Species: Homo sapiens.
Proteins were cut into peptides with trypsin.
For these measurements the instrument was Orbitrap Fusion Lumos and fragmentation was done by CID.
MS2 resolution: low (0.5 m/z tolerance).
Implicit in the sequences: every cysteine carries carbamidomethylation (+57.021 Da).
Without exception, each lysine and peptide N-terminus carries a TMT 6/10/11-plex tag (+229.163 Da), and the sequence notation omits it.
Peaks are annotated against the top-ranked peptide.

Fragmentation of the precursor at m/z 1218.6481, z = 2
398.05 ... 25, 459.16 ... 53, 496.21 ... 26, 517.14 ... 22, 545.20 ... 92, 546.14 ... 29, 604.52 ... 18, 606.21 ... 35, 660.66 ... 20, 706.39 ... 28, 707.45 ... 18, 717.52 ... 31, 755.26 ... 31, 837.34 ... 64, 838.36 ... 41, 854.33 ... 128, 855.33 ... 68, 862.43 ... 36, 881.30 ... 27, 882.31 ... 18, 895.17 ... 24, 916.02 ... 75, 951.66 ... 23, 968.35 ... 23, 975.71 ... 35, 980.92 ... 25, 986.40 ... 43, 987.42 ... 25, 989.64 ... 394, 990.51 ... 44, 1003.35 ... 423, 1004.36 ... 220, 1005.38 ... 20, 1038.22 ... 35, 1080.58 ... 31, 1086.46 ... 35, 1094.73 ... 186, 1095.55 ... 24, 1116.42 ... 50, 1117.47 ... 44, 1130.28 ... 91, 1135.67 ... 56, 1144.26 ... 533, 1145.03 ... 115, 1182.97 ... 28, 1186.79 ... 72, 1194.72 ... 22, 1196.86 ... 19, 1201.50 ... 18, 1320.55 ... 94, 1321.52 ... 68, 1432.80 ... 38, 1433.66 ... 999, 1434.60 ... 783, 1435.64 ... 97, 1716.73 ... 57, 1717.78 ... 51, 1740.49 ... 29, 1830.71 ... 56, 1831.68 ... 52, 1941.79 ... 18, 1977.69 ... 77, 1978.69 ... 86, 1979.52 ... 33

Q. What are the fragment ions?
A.
459.16 y(4)
606.21 y(5)
1003.35 y(8)
1116.42 y(9)
496.21 b(2)
706.39 b(4)
862.43 b(6)
1320.55 b(10)
1433.66 b(11)
1716.73 b(13)
1830.71 b(14)
989.64 b(15)^2
1094.73 b(17)^2
1144.26 b(18)^2
986.40 y(8)-NH3
987.42 y(8)-NH3 M+1
1117.47 y(9) M+1
1321.52 b(10) M+1
1434.60 b(11) M+1
1717.78 b(13) M+1
1831.68 b(14) M+1

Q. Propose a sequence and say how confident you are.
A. HEPIGVCGQIIPWNFPLVM 0.99

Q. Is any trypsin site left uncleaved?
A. It has none.

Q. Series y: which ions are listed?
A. y4, y5, y8 and y9.

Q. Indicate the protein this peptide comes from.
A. Aldehyde dehydrogenase 1A1 (ALDH1A1, P00352), residues 157 to 175.

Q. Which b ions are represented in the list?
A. b2, b4, b6, b10, b11, b13, b14, b15, b17 and b18.